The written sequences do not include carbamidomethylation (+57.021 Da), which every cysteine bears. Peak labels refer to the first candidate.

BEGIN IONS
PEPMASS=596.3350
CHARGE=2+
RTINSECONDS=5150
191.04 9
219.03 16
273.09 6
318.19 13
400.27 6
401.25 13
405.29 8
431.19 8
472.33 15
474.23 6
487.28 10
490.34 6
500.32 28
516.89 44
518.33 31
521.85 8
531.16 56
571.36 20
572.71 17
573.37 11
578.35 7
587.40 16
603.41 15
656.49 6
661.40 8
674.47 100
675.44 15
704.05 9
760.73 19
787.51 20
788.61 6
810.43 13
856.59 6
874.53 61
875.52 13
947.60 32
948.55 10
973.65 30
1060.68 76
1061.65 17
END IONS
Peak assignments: 191.04: a2, 219.03: b2, 318.19: b3, 405.29: b4, 474.23: b9++, 487.28: y9++, 490.34: a5, 500.32: b5-H2O, 518.33: b5, 521.85: b10-H2O++, 531.16: b10++, 571.36: b6-H2O, 587.40: prec-H2O++, 603.41: y5, 656.49: y6-H2O, 674.47: y6, 675.44: y6 M+1, 787.51: y7, 788.61: y7 M+1, 856.59: y8-H2O, 874.53: y8, 875.52: y8 M+1, 947.60: b9, 948.55: b9 M+1, 973.65: y9, 1060.68: b10, 1061.65: b10 M+1
Best candidate: AFVSLAKDDLL
Confidence in the match: almost certain, 99%
Other contenders: nothing close
PTMs: none
Molecular formula: C55H90N12O17
Calculated mass: 1190.6547 Da
Precursor mass error: +0.6 ppm
Matched intensity: 78%
Bonds covered: 7 of 10
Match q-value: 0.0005
Protein match: CBS domain-containing protein (HNR31_000269, A0A7V9Z3R9)
Location: 189-199
Taxon: Thermaerobacillus caldiproteolyticus
Observed mass: 1190.655 Da

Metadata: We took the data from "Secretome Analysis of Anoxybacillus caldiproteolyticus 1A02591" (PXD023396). The analysed material came from Thermaerobacillus caldiproteolyticus. Secreted proteases of a thermophilic deep-sea hydrothermal vent bacterium were surveyed to understand its role in organic nitrogen degradation. The strain was grown in casein medium and the culture supernatant proteome was analysed in a single run. Sample conditions: strain: 1A02591; material: culture supernatant (secretome); medium: casein medium (0.3% casein, 0.2% yeast extract, artificial seawater, pH 7.5); time: 12 h growth at 55°C; extract: TCA/acetone precipitated proteins, trypsin digest; genome: JAEILW000000000. Digest: trypsin. Peptides were fragmented with CID and the spectra were recorded on LTQ Orbitrap Elite. Fragments were measured at unit resolution, so match them within 0.5 m/z.